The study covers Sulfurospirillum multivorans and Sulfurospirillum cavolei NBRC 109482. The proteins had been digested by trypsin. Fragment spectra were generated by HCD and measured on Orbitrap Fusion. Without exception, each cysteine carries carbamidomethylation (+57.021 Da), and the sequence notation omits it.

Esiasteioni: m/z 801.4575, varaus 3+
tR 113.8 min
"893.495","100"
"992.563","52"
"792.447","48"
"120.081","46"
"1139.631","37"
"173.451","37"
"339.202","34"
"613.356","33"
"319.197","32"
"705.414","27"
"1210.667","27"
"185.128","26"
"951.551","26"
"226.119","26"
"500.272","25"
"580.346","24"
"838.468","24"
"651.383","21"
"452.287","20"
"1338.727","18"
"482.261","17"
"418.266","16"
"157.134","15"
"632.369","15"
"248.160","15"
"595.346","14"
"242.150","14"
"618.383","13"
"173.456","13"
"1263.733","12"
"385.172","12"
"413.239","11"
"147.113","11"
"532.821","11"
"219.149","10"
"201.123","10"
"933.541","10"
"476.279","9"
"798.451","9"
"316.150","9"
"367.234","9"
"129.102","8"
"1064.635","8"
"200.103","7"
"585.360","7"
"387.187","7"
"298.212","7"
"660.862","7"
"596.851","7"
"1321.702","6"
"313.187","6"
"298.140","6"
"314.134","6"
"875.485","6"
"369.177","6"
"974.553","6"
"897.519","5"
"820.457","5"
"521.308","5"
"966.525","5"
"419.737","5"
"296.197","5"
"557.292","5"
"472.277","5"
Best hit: LALDSLPQIIQAFVTSSSLVATK (near certain)
Mods: none
Calculated monoisotopic mass: 2401.3468 Da
Mass error: +1.6 ppm
Share of listed intensity explained: 84%
Protein match: Glutamate synthase [NADPH] large chain (gltB, A0AA86DZ09)
Neutral mass: 2401.351 Da
Order taken from the database: L1-A2, P7-Q8, S18-L19
Peak labels:
ion	m/z
F immonium	120.081
y1-H2O	129.102
y1	147.113
a2	157.134
b2	185.128
internal QA	200.103
y4-NH3^2+	201.123
internal PQ	226.119
internal QI	242.150
y2	248.160
internal LDS-H2O	298.140
b3	298.212
internal IQA	313.187
internal LDS	316.150
y3	319.197
internal LPQ	339.202
internal ALDS	387.187
b4	413.239
y4	418.266
internal LPQI	452.287
a5	472.277
b5-H2O	482.261
b5	500.272
internal PQIIQ	580.346
a6	585.360
b6-H2O	595.346
b6	613.356
y6	618.383
internal PQIIQA	651.383
y13-H2O^2+	660.862
y7	705.414
y8	792.447
b8-H2O	820.457
b8	838.468
y9-H2O	875.485
y9	893.495
b9-H2O	933.541
b9	951.551
y10-H2O	974.553
y10	992.563
b10	1064.635
y11	1139.631
y12	1210.667
b12	1263.733
y13-NH3	1321.702
y13	1338.727